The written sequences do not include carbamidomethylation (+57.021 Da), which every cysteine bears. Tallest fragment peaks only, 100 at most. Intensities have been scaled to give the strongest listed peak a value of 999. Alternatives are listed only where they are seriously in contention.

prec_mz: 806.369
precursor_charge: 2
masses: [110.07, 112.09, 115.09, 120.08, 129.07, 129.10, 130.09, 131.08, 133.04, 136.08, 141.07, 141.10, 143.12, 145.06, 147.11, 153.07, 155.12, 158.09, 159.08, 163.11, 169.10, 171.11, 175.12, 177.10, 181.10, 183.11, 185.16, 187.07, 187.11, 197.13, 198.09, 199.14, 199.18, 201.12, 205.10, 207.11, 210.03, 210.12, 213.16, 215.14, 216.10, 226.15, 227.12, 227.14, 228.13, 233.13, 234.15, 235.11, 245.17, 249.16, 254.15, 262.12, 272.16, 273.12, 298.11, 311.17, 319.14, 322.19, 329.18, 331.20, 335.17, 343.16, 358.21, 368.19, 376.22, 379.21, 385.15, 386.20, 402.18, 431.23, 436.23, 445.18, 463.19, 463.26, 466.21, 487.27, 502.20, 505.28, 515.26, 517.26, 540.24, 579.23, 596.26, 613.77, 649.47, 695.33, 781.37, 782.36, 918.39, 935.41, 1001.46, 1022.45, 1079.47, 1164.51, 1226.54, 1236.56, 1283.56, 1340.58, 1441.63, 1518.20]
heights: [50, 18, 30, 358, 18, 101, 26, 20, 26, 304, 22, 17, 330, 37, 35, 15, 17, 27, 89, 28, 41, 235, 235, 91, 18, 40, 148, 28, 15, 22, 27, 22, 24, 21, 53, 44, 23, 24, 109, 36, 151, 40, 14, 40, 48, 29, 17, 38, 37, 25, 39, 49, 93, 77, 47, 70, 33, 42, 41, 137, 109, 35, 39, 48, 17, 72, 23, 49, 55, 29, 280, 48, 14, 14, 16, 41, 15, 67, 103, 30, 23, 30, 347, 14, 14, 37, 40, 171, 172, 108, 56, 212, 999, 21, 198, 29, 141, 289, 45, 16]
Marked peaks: 1079.47 = y10, 120.08 = imm F, 596.26 = y5, 143.12 = a2, 1340.58 = y13, 436.23 = y4, 171.11 = b2, 175.12 = y1, 1022.45 = y9, 1226.54 = y11, 918.39 = y8-NH3, 782.36 = y7, 216.10 = TGG internal, 1283.56 = y12, 935.41 = y8, 515.26 = b6-H2O, 272.16 = b3, 177.10 = GF-CO internal, 159.08 = TG internal, 379.21 = y3, 311.17 = b4-H2O, 205.10 = GF internal, 110.07 = imm H, 262.12 = GGF internal, 386.20 = b5, 445.18 = FGSH(ox) internal, 368.19 = b5-H2O, 298.11 = GSH(ox) internal, 1441.63 = y14, 322.19 = y2, 329.18 = b4, 169.10 = SV-H2O internal, 358.21 = a5, 254.15 = b3-H2O, 145.06 = GS internal, 695.33 = y6, 215.14 = LT internal, 319.14 = GGFG internal, 579.23 = y5-NH3, 158.09 = y1-NH3, 198.09 = TGG-H2O internal, 133.04 = imm C(cam), 385.15 = GSH(ox)S internal, 540.24 = y10(2+), 197.13 = LT-H2O internal, 141.07 = TG-H2O internal, 131.08 = TG-CO internal, 112.09 = imm R-NH3, 187.11 = SV internal, 613.77 = y11(2+)
Peptide matches:
1. GLTGGFGSH(ox)SVCGGFR (highly likely, 90%)
Modifications: oxidation on H9
Molecular formula: C68H102N22O22S
Calculated mass: 1610.7260 Da
Bond coverage: 14 of 15
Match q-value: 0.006

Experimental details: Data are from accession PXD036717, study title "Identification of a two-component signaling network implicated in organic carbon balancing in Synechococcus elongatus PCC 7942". The origin of the sample is Synechococcus elongatus PCC 7942 = FACHB-805. Experimental condition: strain: PCC 7942; material: cells; genotype: sucrose export strain (CscB-SPS); extract: streptavidin-enriched biotinylated proteins; comparison: RpaA-APEX2 bait versus parent strain without fusion. Peptides were generated by digestion with trypsin. Data acquired on Q Exactive. The peak lists were processed by MaxQuant, which moves fragments of known charge to their 1+ m/z.